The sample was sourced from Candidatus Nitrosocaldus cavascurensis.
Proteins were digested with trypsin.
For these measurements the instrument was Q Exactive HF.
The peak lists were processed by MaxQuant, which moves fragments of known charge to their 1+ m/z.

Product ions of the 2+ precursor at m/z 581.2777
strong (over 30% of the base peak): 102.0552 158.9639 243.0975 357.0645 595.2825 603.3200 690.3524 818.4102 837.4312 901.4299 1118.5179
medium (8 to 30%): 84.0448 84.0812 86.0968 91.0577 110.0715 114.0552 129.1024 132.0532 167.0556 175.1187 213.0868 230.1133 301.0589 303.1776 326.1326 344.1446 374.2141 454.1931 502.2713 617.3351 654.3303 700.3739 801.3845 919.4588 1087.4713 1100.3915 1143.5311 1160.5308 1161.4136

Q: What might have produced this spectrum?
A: (ac)-AETQSTQAQR (almost certain, 99%)

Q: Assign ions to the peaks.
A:
175.1187: y1
303.1776: y2
374.2141: y3
502.2713: y4
603.3200: y5
690.3524: y6
818.4102: y7
919.4588: y8
114.0552: b1
243.0975: b2
344.1446: b3
801.3845: y7-17
326.1326: b3-18
454.1931: b4-18
230.1133: internal TQ
84.0448: imm E-18
102.0552: imm E

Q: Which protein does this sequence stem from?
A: DNA/RNA-binding protein Alba (albA, A0A2K5ART5), residues 2 to 11.